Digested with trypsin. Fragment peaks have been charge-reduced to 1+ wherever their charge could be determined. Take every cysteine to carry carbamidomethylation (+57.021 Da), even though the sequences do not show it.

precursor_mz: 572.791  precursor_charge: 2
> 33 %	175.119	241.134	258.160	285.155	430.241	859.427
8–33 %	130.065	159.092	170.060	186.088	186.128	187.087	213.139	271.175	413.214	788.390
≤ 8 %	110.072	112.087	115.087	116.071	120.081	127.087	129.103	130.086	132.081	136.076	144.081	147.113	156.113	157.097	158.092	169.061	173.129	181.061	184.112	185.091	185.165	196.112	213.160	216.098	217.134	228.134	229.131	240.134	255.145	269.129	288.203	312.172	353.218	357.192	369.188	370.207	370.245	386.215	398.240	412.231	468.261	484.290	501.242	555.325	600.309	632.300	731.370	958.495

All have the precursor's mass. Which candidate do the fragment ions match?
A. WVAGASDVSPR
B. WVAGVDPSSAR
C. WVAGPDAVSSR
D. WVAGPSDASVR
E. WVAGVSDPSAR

E, i.e. WVAGVSDPSAR. b and y ions matched to peaks: 6 for A, 7 for B, 6 for C, 6 for D and 9 for E.

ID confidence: 99%
Peak labels:
y1: 175.12
y4: 430.24
y6: 632.30
y7: 731.37
y8: 788.39
y9: 859.43
y10: 958.50
b3: 357.19
b6: 600.31
y1-NH3: 158.09
y2-NH3: 229.13
y4-H2O: 412.23
y4-NH3: 413.21
a2: 258.16
internal GV-CO: 129.10
internal GV: 157.10
internal PS: 185.09
internal VAG: 228.13
imm(R-NH3): 112.09
imm(W): 159.09